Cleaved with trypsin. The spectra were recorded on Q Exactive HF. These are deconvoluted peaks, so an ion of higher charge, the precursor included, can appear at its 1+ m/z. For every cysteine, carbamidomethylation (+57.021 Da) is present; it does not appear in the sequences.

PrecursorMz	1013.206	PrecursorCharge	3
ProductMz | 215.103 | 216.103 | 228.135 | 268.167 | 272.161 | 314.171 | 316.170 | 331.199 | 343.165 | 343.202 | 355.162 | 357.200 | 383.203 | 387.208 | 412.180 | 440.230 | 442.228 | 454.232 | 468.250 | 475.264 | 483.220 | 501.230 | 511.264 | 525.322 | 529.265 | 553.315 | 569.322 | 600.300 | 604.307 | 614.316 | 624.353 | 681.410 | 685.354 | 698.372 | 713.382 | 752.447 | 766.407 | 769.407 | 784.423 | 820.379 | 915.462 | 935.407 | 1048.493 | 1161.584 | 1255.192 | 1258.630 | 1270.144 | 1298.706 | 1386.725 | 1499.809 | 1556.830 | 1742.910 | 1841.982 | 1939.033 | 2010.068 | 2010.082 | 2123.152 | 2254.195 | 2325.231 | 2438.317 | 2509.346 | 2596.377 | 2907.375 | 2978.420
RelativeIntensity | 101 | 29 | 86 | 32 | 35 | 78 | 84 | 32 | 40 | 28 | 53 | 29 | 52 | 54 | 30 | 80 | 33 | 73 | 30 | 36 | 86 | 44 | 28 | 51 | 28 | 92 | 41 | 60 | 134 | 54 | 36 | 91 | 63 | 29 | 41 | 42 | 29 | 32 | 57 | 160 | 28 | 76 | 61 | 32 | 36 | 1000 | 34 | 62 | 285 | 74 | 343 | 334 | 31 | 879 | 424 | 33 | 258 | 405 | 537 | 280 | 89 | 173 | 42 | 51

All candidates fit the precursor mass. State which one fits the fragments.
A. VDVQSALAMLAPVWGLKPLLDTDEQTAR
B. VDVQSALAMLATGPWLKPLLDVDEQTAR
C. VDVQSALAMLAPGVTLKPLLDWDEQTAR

It is A, VDVQSALAMLAPVWGLKPLLDTDEQTAR.

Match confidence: 99%
Interpreted peaks:
475.264	y4+
604.307	y5+ +E
820.379	y7+ +TD
935.407	y8+ +D
1048.493	y9+ +L
1161.584	y10+ +L
1258.630	y11+ +P
1386.725	y12+ +K
1499.809	y13+ +L
1556.830	y14+ +G
1742.910	y15+ +W
1841.982	y16+ +V
1939.033	y17+ +P
2010.068	y18+ +A
2123.152	y19+ +L
2254.195	y20+ +M
2325.231	y21+ +A
2438.317	y22+ +L
2509.346	y23+ +A
1255.192	y23++
2596.377	y24+ +S
1298.706	y24++
215.103	b2+ +VD
314.171	b3+ +V
442.228	b4+ +Q
529.265	b5+ +S
600.300	b6+ +A
713.382	b7+ +L
784.423	b8+ +A
915.462	b9+ +M
685.354	y12-NH3++
766.407	b8-H2O+
228.135	internal VQ
268.167	internal APV
272.161	internal SAL
316.170	internal LAM
387.208	internal ALAM
440.230	internal PVWG
553.315	internal PVWGL
681.410	internal PVWGLK